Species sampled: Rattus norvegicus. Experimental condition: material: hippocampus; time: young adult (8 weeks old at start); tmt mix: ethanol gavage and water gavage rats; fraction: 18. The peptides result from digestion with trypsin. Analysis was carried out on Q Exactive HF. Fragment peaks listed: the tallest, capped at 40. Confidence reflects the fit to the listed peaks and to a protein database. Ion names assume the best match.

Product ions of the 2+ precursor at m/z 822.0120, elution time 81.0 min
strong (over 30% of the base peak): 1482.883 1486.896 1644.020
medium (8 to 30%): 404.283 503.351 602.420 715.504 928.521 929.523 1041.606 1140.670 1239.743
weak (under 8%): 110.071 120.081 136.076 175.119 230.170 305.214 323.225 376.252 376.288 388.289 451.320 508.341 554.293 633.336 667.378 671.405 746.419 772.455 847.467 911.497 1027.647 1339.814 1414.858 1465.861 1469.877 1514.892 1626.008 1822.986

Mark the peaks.
ion	m/z
y1	175.119
y9	928.521
y10	1041.606
y11	1140.670
y12	1239.743
b1	404.283
b2	503.351
b3	602.420
b4	715.504
b8	1027.647
y9-NH3	911.497
a1	376.288
int PSGALQ	554.293
tag ion	305.214

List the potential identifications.
(tmtpro)-VVVLPSGALQISR, probability 0.99

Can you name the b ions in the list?
b1, b2, b3, b4 and b8.